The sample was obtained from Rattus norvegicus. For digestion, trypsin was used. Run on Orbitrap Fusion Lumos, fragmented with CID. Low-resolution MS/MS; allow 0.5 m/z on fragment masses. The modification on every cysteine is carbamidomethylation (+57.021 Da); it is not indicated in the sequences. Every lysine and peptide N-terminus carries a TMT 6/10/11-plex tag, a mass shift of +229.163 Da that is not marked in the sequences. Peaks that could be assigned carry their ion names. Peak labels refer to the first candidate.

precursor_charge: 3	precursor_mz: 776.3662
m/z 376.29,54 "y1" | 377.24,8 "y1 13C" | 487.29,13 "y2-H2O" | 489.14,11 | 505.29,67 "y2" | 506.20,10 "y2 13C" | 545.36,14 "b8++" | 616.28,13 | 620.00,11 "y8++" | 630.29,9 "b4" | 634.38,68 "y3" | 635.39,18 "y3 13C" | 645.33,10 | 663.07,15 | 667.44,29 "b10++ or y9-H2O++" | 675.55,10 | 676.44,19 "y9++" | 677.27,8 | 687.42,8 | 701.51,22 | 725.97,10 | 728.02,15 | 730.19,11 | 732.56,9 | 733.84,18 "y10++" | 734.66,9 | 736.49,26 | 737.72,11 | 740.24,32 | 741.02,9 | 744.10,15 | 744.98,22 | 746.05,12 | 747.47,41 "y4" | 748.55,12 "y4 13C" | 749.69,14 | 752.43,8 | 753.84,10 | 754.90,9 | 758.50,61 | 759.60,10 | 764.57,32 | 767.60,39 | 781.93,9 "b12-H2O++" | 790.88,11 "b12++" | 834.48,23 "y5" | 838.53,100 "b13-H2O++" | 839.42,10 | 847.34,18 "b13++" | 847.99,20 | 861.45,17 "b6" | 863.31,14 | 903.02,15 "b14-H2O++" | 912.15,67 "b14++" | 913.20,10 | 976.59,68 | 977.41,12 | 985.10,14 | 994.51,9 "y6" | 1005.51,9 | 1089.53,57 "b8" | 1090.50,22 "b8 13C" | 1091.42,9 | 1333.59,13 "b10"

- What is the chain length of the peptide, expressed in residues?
  Its length is 16 residues.

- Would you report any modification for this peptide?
  No, there is none to report.

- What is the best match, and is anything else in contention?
  QSGQCADIDECSLEEK (near certain)

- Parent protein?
  Protein disulfide isomerase Creld2 (Creld2, Q4G063), residues 281 to 296.

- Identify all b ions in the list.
  b4, b6, b8, b10, b12, b13 and b14.

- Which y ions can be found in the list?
  y1, y2, y3, y4, y5, y6, y8, y9 and y10.